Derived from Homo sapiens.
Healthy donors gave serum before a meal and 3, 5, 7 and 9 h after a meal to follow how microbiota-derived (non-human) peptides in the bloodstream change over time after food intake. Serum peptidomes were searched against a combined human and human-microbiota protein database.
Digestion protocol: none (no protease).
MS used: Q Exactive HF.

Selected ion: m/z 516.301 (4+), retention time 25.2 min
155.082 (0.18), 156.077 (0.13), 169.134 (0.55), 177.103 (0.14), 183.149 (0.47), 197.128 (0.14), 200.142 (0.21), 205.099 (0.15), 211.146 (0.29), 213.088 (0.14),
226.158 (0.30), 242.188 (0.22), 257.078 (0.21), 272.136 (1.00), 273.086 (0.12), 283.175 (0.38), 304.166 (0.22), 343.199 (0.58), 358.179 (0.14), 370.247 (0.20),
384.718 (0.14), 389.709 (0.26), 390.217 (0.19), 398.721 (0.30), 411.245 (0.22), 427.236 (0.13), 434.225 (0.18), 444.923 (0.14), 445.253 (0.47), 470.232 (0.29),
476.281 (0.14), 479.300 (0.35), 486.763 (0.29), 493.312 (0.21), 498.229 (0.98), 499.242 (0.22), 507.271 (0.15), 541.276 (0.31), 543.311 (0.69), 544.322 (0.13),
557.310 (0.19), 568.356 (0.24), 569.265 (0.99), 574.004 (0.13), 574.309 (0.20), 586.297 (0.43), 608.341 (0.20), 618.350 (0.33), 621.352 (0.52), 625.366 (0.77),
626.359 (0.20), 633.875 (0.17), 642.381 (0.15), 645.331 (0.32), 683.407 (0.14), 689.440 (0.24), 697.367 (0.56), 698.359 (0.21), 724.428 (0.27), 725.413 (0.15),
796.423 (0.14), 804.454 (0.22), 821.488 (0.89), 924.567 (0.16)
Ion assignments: y3+ +PIN 343.199 | y5+ +PK 568.356 | y6+ +G 625.366 | y7+ +V 724.428 | y8+ +P 821.488 | y8++ 411.245 | y12++ 633.875 | y13++ +V 683.407 | b2+ +RD 272.136 | b4+ +PE 498.229 | b5+ +A 569.265 | b6+ +K 697.367 | b7+ +V 796.423 | b7++ 398.721 | b8++ +G 427.236 | b10++ +FL 557.310 | b11++ +K 621.352 | b16+++ 574.004 | y6-NH3+ 608.341 | y8-NH3+ 804.454 | b7-H2O++ 389.709 | a4+ 470.232 | a5+ 541.276 | int GP 155.082 | int PV-CO 169.134 | int GF-CO 177.103 | int PI-CO 183.149 | int PV 197.128 | int GF 205.099 | int PI 211.146 | int DP 213.088 | int LK 242.188 | int GPK 283.175 | int VGF 304.166 | int PVGPK 479.300
Peptide: RDPEAKVGFLKPVGPKPIN
Probability correct: 99%
Modifications: none | Calculated monoisotopic mass: 2061.1735 Da | Share of listed intensity explained: 66% | Source protein: FYN-binding protein 1 (FYB1, O15117) | Protein's organism: Homo sapiens | Order not fixed by the main ion series: R1-D2, P3-E4, F9-L10, P15-K16, P17-N19